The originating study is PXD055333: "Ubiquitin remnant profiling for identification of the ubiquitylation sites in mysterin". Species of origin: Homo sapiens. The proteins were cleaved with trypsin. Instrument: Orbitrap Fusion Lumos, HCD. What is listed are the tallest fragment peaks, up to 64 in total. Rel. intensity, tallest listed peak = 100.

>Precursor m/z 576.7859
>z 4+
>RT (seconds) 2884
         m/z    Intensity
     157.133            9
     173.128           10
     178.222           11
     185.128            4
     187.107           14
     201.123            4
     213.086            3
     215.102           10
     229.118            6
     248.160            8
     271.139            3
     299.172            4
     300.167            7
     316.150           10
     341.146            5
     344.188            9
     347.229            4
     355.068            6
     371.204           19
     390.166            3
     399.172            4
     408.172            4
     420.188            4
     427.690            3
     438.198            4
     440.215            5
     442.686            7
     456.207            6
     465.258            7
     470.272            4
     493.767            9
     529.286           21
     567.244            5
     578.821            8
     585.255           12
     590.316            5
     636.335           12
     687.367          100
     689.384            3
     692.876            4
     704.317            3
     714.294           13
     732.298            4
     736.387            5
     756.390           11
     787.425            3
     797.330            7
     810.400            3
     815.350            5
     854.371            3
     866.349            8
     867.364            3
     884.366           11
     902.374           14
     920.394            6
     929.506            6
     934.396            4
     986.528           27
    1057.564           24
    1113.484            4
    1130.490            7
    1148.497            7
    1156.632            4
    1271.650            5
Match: ESKEEETSIDVAGK[+114.0429]PNEVTK - 99%
PTMs: a diglycine remnant of ubiquitin on K14
Chemical formula: C95H158N26O40
Matched intensity: 76%
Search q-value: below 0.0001
Protein match: Monocarboxylate transporter 1 (SLC16A1, P53985)
Residues: 460-479
Organism: Homo sapiens
Precursor neutral mass: 2303.114 Da
Stretches of unproven order: E1-E6, N16-E17, T19-K20
Matched peaks: {"y2": 248.160, "y3": 347.229, "y5": 590.316, "y6": 687.367, "y6 2+": 344.188, "y7": 929.506, "y7 2+": 465.258, "y8": 986.528, "y8 2+": 493.767, "y9": 1057.564, "y9 2+": 529.286, "y10": 1156.632, "y10 2+": 578.821, "y11": 1271.650, "y11 2+": 636.335, "y12 2+": 692.876, "y13 2+": 736.387, "b6": 732.298, "b8": 920.394, "b10": 1148.497, "b4-H2O": 456.207, "b5-H2O": 585.255, "b6-H2O": 714.294, "b7-H2O": 815.350, "b7-H2O 2+": 408.172, "b8-H2O": 902.374, "b10-H2O": 1130.490, "SI-CO internal": 173.128, "DV-CO internal": 187.107, "SI internal": 201.123, "DV internal": 215.102, "ID internal": 229.118, "GK[+114.0429] internal": 300.167, "SID internal": 316.150, "PNE internal": 341.146, "AGK[+114.0429] internal": 371.204, "PNEV internal": 440.215, "VAGK[+114.0429] internal": 470.272}